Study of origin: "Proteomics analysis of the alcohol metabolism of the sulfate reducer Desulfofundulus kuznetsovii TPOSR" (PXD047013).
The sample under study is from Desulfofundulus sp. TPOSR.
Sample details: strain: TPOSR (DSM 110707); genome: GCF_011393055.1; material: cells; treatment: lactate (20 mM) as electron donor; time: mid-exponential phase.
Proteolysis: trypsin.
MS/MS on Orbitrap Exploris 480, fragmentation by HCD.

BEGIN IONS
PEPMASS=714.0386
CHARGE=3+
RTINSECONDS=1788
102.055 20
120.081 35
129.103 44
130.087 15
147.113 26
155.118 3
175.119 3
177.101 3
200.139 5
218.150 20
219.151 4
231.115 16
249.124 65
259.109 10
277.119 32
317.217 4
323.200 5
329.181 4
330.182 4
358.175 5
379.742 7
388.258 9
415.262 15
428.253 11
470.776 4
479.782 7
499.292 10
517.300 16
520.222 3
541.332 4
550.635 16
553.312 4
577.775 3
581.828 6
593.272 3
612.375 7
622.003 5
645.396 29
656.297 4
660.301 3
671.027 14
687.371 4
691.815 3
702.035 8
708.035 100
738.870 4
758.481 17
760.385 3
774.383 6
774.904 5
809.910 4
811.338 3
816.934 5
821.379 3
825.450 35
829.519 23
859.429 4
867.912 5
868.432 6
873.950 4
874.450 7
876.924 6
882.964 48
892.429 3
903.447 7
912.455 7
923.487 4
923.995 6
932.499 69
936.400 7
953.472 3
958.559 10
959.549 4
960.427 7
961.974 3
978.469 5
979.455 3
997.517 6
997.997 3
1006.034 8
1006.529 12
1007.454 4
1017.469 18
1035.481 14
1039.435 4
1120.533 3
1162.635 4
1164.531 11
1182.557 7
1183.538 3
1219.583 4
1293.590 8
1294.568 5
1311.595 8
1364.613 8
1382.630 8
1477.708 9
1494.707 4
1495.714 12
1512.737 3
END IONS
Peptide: EFVDTRTEGFEALKEAVAK (99%)
PTMs: none
Chemical formula: C95H150N24O32
Calculated monoisotopic mass: 2139.0848 Da
Precursor mass error: +4.3 ppm
Cleavages seen: 15 of 18
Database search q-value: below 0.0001
Fragment assignments: 708.035 is precursor-H2O+++, 932.499 is y17++, 249.124 is a2, 882.964 is y16++, 129.103 is y1-H2O, 825.450 is y15++, 120.081 is immonium F, 277.119 is b2, 645.396 is y6, 147.113 is y1, 829.519 is y8, 102.055 is a1, 218.150 is y2, 1017.469 is b9-H2O, 758.481 is y7, 517.300 is y5, 415.262 is y8++, 130.087 is y1-NH3, 671.027 is y18+++, 1035.481 is b9, 1495.714 is b13, 1006.529 is y18++ 13C, 428.253 is internal KEAV, 1164.531 is b10-H2O, 259.109 is b2-H2O, 958.559 is y9, 499.292 is y5-H2O, 1477.708 is b13-H2O, 388.258 is y4, 1293.590 is b11-H2O, 1006.034 is y18++, 1382.630 is b12, 1311.595 is b11, 1364.613 is b12-H2O, 912.455 is b16++, 874.450 is y16-NH3++, 903.447 is b16-H2O++, 379.742 is y7++, 1182.557 is b10, 479.782 is y9++, 923.995 is y17-NH3++, 997.517 is b18++, 581.828 is y11++, 876.924 is b15++, 978.469 is b8, 622.003 is y17+++, 323.200 is y6++, 816.934 is y15-NH3++, 1294.568 is b11-NH3, 200.139 is y2-H2O, 358.175 is b3-H2O, 867.912 is b15-H2O++, 923.487 is y17-H2O++, 1162.635 is y11, 553.312 is y10++, 873.950 is y16-H2O++, 317.217 is y3, 470.776 is y9-H2O++, 656.297 is b11++, 329.181 is internal KEA, 953.472 is b17-NH3++, 961.974 is b17++, 691.815 is b12++